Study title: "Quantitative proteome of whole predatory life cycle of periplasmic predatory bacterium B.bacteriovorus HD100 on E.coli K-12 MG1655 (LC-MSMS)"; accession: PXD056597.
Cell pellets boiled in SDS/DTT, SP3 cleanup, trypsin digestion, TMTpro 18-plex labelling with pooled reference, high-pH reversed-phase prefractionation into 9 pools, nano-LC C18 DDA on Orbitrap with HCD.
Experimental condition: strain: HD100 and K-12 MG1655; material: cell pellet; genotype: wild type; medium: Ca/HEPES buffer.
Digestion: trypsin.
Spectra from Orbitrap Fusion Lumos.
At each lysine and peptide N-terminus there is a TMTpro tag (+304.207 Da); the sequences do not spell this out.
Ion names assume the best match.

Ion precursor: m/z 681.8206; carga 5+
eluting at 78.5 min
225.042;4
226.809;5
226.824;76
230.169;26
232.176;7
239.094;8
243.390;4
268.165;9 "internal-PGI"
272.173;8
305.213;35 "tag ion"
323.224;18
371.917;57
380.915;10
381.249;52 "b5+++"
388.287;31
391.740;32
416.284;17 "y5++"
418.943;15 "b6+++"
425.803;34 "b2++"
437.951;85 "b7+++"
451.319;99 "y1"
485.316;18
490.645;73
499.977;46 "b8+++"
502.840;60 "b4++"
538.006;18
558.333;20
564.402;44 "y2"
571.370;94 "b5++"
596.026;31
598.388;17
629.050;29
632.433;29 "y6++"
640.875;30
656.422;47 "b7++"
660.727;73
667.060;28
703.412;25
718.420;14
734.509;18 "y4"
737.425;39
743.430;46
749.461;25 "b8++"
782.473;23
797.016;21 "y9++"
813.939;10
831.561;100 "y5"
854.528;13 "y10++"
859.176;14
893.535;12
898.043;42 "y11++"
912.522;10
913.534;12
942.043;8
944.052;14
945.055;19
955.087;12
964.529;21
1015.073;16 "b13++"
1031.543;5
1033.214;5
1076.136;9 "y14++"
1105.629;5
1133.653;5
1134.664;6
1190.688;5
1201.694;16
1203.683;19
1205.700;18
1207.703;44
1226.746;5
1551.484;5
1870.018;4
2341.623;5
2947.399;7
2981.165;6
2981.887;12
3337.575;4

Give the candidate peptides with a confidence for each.
1. LKPGHLGWISDTDIKPGIIK (near certain)

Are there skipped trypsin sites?
No missed cleavages.